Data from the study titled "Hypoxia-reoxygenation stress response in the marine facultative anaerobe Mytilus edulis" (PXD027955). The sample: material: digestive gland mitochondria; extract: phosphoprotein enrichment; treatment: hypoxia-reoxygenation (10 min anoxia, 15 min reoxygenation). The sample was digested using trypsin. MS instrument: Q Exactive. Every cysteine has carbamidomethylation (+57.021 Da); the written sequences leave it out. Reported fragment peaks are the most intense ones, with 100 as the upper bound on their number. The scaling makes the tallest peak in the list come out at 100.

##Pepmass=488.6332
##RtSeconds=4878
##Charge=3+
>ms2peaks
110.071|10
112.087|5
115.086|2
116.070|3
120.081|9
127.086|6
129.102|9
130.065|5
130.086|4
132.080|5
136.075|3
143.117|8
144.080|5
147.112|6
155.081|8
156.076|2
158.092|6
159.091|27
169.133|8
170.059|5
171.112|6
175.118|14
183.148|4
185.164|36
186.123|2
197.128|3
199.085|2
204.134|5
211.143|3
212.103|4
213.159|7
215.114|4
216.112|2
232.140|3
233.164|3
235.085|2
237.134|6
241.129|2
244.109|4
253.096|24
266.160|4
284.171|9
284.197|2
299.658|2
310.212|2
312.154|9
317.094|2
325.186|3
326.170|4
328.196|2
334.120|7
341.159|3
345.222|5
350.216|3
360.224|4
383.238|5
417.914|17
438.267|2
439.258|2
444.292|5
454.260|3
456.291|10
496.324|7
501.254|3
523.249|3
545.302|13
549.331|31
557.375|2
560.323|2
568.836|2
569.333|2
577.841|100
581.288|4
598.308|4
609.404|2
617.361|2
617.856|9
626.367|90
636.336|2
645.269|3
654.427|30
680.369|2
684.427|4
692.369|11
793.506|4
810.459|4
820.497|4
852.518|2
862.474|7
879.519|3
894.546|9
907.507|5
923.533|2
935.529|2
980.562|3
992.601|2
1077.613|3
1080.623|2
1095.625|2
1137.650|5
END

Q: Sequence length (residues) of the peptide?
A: Peptide length = 13 residues.

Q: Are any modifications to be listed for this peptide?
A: No, none to report.

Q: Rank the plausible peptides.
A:
* LVPGWTRPIVIGR - very high

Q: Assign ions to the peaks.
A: {"Imm-R-NH3": 112.087, "internal-PG-CO": 127.086, "internal-IG-CO": 143.117, "internal-PG": 155.081, "y1-NH3": 158.092, "Imm-W": 159.091, "internal-VP-CO": 169.133, "internal-IG": 171.112, "y1": 175.118, "internal-PI-CO": 183.148, "a2": 185.164, "internal-VP": 197.128, "internal-PI": 211.143, "b2": 213.159, "y2-NH3": 215.114, "internal-GW-CO": 216.112, "y2": 232.140, "internal-GW": 244.109, "b3": 310.212, "y3-NH3": 328.196, "internal-PGW": 341.159, "y3": 345.222, "y11³⁺": 417.914, "y4": 444.292, "b8²⁺": 454.260, "y8²⁺": 456.291, "internal-GWTR": 501.254, "y9²⁺": 549.331, "y5": 557.375, "y10-H2O²⁺": 568.836, "y10-NH3²⁺": 569.333, "y10²⁺": 577.841, "internal-PGWTR": 598.308, "y11-H2O²⁺": 617.361, "y11-NH3²⁺": 617.856, "y11²⁺": 626.367, "y6": 654.427, "y7-NH3": 793.506, "b7": 810.459, "a8": 879.519, "y8-NH3": 894.546, "b8": 907.507, "y9-NH3": 1080.623, "y10-NH3": 1137.650}